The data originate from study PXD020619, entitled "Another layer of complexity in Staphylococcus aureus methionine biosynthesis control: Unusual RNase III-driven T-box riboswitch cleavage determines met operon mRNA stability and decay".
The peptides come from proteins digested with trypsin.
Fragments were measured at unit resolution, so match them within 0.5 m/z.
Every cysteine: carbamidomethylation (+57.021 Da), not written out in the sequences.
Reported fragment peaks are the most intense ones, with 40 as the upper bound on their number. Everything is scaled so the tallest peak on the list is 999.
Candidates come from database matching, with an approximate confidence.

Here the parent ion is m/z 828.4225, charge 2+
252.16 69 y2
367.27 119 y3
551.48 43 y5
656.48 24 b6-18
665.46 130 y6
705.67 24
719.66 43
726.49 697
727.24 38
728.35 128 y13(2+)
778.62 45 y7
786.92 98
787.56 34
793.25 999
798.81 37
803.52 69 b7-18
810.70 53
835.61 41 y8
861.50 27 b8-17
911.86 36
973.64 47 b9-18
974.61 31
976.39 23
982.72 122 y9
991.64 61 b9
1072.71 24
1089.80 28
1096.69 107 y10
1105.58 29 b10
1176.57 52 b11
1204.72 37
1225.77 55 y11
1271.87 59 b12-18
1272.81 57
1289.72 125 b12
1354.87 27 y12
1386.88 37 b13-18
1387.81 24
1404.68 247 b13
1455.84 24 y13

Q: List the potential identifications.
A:
#1 SLTEENFGLNAIDPK[+8.0142] - 99%

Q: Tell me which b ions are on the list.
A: b9, b10, b11, b12 and b13.

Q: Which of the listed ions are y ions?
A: y2, y3, y5, y6, y7, y8, y9, y10, y11, y12 and y13.

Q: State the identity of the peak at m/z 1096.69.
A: m/z 1096.69 is assigned as y10, that is, the last 10 residues (NFGLNAIDPK), charge 1+.